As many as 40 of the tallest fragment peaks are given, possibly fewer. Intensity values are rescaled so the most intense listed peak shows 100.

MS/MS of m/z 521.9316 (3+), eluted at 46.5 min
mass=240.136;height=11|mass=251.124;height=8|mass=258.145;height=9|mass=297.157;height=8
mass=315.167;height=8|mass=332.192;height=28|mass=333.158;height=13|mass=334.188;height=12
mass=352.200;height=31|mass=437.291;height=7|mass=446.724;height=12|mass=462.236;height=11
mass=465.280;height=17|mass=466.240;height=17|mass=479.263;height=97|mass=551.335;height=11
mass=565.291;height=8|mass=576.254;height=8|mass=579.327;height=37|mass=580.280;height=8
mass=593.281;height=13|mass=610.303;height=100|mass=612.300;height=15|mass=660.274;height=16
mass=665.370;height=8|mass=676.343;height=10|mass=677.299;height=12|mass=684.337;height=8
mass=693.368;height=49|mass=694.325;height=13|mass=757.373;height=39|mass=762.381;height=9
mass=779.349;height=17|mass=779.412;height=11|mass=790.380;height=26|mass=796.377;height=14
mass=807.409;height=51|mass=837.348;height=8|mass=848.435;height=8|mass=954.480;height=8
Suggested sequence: ITHLNNNFMFGQK [99%]
PTMs: none | Elemental formula: C70H106N20O19S | Monoisotopic mass: 1562.7664 Da | Precursor mass error: +4.2 ppm | Matched intensity: 77% | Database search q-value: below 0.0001 | From protein: Heterogeneous nuclear ribonucleoprotein L (HNRNPL, P14866) | Location: 436-448 | Species: Homo sapiens | Neutral mass: 1562.773 Da | Stretches of unproven order: I1-H3, G11-K13
Fragment ions: 240.14 [y4++], 258.15 [y2-NH3+], 315.17 [y3-NH3+], 332.19 [y3+], 333.16 [int(FGQ)], 334.19 [b3-H2O+], 352.20 [b3+], 437.29 [a4+], 462.24 [y4-NH3+], 465.28 [b4+], 466.24 [int(THLN)], 479.26 [y4+], 551.34 [a5+], 579.33 [b5+], 593.28 [y5-NH3+], 610.30 [y5+], 665.37 [a6+], 676.34 [b6-NH3+], 693.37 [b6+], 757.37 [y6+], 790.38 [b7-NH3+], 807.41 [b7+], 954.48 [b8+]

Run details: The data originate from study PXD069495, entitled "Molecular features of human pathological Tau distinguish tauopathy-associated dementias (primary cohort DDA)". organism=Homo sapiens. Recorded for this sample: material: cerebral cortex; clinical group: Alzheimer disease; extract: sarkosyl-insoluble fraction. Digestion of the proteins employed trypsin. Mass spectrometer used: timsTOF Pro.